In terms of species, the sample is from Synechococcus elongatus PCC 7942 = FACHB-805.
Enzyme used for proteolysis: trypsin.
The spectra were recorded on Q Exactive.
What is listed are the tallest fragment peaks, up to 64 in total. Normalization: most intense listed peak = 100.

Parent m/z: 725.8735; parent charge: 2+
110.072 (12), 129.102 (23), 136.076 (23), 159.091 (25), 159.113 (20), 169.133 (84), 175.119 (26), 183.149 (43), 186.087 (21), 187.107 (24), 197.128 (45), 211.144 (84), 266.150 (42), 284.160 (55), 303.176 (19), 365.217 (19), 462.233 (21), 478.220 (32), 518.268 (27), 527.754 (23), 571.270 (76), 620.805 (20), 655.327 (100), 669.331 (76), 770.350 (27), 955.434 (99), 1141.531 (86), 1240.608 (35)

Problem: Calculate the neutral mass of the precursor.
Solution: Evaluating 2 × (m/z − 1.00728) gives 1449.732 Da.

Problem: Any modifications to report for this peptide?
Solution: No, nothing to report.

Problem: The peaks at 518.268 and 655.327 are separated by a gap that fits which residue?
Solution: Spacing 137.059 -> histidine (H), residue mass 137.059.

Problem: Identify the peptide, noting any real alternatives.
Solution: IPVSVGQDHSQAGR [0.99]

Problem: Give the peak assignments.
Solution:
655.327: y6
955.434: y9
1141.531: y11
211.144: b2
169.133: PV-CO internal
571.270: y11 2+
669.331: y13 2+
284.160: PVS internal
197.128: PV internal
183.149: a2
266.150: PVS-H2O internal
1240.608: y12
478.220: y9 2+
770.350: y7
518.268: y5
175.119: y1
187.107: VS internal
527.754: y10 2+
186.087: GQ internal
159.113: VS-CO internal
620.805: y12 2+
303.176: y3
110.072: imm H

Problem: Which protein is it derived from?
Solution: DUF4079 domain-containing protein (Synpcc7942_0465, Q31R22), residues 47 to 60; the same sequence is also encoded elsewhere (other genes: 1).

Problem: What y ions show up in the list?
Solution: y1, y3, y5, y6, y7, y9, y10, y11, y12 and y13.

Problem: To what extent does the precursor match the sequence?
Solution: With a calculated m/z of 725.8735, the error comes to 0.0 ppm.